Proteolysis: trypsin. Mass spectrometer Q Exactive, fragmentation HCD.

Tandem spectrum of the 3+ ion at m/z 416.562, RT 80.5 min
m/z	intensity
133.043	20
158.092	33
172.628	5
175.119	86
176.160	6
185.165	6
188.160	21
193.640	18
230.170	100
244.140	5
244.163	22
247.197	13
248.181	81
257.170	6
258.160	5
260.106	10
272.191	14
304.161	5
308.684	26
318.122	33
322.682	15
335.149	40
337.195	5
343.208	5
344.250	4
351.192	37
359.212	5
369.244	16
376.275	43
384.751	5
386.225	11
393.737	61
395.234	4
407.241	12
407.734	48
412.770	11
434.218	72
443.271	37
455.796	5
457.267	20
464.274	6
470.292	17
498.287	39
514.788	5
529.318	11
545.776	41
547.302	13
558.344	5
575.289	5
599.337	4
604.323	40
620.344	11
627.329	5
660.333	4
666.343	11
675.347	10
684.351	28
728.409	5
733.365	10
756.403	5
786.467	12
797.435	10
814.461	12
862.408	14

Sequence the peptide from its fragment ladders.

The precursor ion at m/z 416.562 carries charge 3+, so its neutral mass is 1246.664 Da.

y ladder (C-terminus first), start = water + proton (19.018):
y1 175.119: +156.101 = R
y2 335.149: +160.030 = C(+57.02)
y3 434.218: +99.069 = V
y4 547.302: +113.084 = L/I
y5 604.323: +57.021 = G
y6 733.365: +129.042 = E
y7 862.408: +129.043 = E
MH+ minus the last y ion: 385.26 = R with the terminal +229.16

The matched sequence, [TMT6plex]-REEGLVC[Carbamidomethyl]R, has a theoretical mass of 1246.665 Da. These steps cannot tell L from I.

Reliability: 99%
Fragment matches: 133.043 C(cam) immonium | 158.092 y1-NH3 | 175.119 y1 | 193.640 b1^2 | 230.170 cleaved tag | 258.160 b2^2 | 260.106 VC[Carbamidomethyl] internal | 318.122 y2-NH3 | 322.682 b3^2 | 335.149 y2 | 351.192 b4^2 | 407.734 b5^2 | 434.218 y3 | 457.267 b6^2 | 498.287 b2-NH3 | 547.302 y4 | 604.323 y5 | 627.329 b3-NH3 | 684.351 b4-NH3 | 733.365 y6 | 786.467 a5 | 797.435 b5-NH3 | 814.461 b5 | 862.408 y7